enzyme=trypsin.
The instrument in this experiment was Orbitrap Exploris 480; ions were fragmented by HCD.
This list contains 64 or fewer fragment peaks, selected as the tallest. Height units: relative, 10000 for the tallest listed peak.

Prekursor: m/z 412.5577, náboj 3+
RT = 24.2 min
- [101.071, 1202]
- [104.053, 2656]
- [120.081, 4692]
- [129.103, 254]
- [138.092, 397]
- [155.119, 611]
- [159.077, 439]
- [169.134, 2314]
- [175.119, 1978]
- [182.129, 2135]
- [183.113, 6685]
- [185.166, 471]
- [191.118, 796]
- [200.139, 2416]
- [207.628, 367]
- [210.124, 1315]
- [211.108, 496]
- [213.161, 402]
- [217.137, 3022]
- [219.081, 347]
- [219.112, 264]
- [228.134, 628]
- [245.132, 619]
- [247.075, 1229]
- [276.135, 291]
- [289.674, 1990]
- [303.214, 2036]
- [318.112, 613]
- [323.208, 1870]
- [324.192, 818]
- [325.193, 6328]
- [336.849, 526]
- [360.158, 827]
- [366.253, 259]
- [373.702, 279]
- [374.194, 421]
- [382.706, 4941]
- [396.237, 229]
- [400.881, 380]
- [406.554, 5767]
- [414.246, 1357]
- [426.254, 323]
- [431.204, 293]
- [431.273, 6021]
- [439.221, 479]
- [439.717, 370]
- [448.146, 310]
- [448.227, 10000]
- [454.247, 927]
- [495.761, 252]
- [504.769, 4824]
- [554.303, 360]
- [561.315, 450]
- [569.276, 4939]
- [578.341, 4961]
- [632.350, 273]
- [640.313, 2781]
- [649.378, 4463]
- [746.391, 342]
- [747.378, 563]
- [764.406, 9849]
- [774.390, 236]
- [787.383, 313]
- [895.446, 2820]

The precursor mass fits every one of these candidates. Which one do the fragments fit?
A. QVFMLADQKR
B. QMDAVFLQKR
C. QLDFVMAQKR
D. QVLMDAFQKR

(D)
Matching the b and y ions to the spectrum gives 6 for A, 4 for B, 4 for C and 14 for D.

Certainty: 0.99
Interpreted peaks:
175.119 y1
303.214 y2
431.273 y3
578.341 y4
289.674 y4^2+
649.378 y5
325.193 y5^2+
764.406 y6
382.706 y6^2+
895.446 y7
448.227 y7^2+
504.769 y8^2+
336.849 y8^3+
554.303 y9^2+
228.134 b2
414.246 y3-NH3
207.628 y3-NH3^2+
561.315 y4-NH3
632.350 y5-NH3
746.391 y6-H2O
747.378 y6-NH3
373.702 y6-H2O^2+
374.194 y6-NH3^2+
439.221 y7-H2O^2+
439.717 y7-NH3^2+
495.761 y8-H2O^2+
210.124 b2-H2O
211.108 b2-NH3
323.208 b3-H2O
324.192 b3-NH3
454.247 b4-H2O
569.276 b5-H2O
640.313 b6-H2O
787.383 b7-H2O
101.071 a1
200.139 a2
406.554 parent-H2O^3+
185.166 VL-CO internal
191.118 AF-CO internal
213.161 VL internal
217.137 LM-CO internal
219.081 MD-CO internal
219.112 AF internal
245.132 LM internal
247.075 MD internal
276.135 FQ internal
318.112 MDA internal
360.158 LMD internal
104.053 immonium M
120.081 immonium F